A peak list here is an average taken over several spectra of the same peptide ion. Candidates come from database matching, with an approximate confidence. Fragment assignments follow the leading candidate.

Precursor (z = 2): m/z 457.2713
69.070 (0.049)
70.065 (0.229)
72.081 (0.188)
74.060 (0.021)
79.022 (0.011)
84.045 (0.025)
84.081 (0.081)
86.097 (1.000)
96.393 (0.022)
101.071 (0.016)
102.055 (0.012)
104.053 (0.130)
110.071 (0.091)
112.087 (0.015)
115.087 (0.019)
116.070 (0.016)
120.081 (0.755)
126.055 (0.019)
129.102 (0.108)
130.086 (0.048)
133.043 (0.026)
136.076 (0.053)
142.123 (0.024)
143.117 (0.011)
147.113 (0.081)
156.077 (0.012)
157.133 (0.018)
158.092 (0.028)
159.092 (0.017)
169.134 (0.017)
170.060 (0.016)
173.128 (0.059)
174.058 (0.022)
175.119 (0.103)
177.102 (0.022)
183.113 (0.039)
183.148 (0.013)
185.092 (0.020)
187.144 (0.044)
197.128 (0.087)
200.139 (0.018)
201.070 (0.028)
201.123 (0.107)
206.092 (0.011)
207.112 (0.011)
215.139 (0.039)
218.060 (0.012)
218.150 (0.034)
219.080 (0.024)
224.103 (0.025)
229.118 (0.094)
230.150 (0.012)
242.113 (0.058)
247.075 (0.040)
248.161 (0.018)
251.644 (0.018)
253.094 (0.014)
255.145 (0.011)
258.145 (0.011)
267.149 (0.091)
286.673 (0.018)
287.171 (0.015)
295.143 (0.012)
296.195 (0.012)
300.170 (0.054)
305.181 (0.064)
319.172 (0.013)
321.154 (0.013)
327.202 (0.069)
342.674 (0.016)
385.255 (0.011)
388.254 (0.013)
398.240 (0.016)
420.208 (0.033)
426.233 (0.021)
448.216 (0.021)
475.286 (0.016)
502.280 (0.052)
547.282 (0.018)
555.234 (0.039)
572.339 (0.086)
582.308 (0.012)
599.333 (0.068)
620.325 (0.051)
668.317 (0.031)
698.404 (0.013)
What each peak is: 70.065 is imm. P, 84.081 is imm. K-NH3, 86.097 is imm. L/I, 129.102 is y1-H2O, 130.086 is y1-NH3, 147.113 is y1, 200.139 is y2-H2O, 201.123 is a2, 218.150 is y2, 224.103 is int PSG-H2O, 229.118 is b2, 242.113 is int PSG, 258.145 is int SGI, 286.673 is y6++, 388.254 is y4, 426.233 is int PSGIA, 475.286 is y5, 572.339 is y6
Assignment: IDIPSGIAK - 0.99
Modifications: none
Explained intensity: 41%

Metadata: The sample was obtained from Escherichia coli. Note that fragmentation was by HCD.